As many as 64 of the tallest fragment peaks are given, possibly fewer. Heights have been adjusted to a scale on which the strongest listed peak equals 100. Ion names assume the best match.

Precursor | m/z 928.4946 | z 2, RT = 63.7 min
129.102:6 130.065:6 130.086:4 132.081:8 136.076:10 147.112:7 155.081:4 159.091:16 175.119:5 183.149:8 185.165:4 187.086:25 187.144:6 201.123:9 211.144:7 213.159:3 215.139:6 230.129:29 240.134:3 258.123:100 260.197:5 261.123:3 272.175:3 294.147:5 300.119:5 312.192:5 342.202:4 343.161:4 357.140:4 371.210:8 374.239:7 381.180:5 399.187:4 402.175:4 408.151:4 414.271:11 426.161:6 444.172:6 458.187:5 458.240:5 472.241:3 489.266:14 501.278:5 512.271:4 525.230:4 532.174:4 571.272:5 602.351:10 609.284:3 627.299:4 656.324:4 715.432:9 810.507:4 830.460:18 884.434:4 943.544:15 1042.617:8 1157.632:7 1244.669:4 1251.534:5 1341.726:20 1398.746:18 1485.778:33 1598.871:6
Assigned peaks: 129.10 = y1-H2O, 130.09 = y1-NH3, 147.11 = y1, 155.08 = int GP, 159.09 = Imm-W, 185.17 = int VI-CO, 201.12 = int IS, 213.16 = int VI, 230.13 = a2, 258.12 = b2, 260.20 = y2, 300.12 = int PSD, 342.20 = int IDL, 343.16 = int IDN, 357.14 = int GPSD, 371.21 = b3, 374.24 = y3, 399.19 = int PSDV, 458.24 = b4, 472.24 = y4-NH3, 489.27 = y4, 512.27 = int PSDVI, 602.35 = y5, 627.30 = int PSDVID, 715.43 = y6, 830.46 = y7, 943.54 = y8, 1042.62 = y9, 1157.63 = y10, 1244.67 = y11, 1341.73 = y12, 1398.75 = y13, 1485.78 = y14, 1598.87 = y15
Top candidate: AWISGPSDVIDLIDNLK
Probability correct: 99%
PTMs: none | Calculated monoisotopic mass: 1854.9727 Da | Precursor mass error: +1.0 ppm | Intensity explained: 69% | Bond coverage: 15 of 16 | Protein's organism: Acetivibrio thermocellus | Neutral mass: 1854.975 Da

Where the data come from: Conditions of this sample: organism: SEM1b microbial consortium (Ruminiclostridium thermocellum, Coprothermobacter proteolyticus, Methanothermobacter thermautotrophicus and others); material: cells from culture; medium: spruce cellulose medium; time: 13 h. Protease used: trypsin. The peptide ions were fragmented by HCD; the mass spectrometer was Q Exactive.